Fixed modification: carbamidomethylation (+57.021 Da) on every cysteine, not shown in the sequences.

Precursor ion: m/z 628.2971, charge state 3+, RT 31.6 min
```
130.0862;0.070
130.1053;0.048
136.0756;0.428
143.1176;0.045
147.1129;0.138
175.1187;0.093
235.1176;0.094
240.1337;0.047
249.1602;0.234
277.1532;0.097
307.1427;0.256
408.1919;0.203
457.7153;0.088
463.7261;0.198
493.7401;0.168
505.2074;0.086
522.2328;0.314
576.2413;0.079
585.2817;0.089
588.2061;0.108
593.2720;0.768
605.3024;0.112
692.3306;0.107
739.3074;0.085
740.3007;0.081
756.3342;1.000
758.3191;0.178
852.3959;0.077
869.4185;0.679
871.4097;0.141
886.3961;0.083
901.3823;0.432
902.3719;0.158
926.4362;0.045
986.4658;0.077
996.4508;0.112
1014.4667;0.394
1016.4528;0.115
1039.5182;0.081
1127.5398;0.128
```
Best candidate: GAKPACGSDGILYANTCK
Conf.: almost certain
Modified residues: only the fixed ones
Calculated monoisotopic mass: 1881.8713 Da
Precursor mass error: -1.0 ppm
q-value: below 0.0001
Organism: Nasonia vitripennis
Measured neutral mass: 1881.869 Da
Order not fixed by the main ion series: G1-C6, G7-D9
Peaks accounted for:
756.33: y6
593.27: y5
869.42: y7
901.38: b10
136.08: Imm-Y
1014.47: b11
522.23: y4
307.14: y2
249.16: int LY-CO
408.19: y3
147.11: y1
1127.54: b12
996.45: b11-H2O
588.21: int PACGSD
277.15: int LY
585.28: b6
505.21: y4-NH3
739.31: y6-NH3
1039.52: y9
576.24: y5-NH3
986.47: a11
852.40: y7-NH3
130.09: y1-NH3
240.13: b3-NH3

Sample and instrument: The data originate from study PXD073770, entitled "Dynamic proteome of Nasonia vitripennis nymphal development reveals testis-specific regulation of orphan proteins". The sample is from Nasonia vitripennis. Digest: trypsin. Instrument | Q Exactive HF.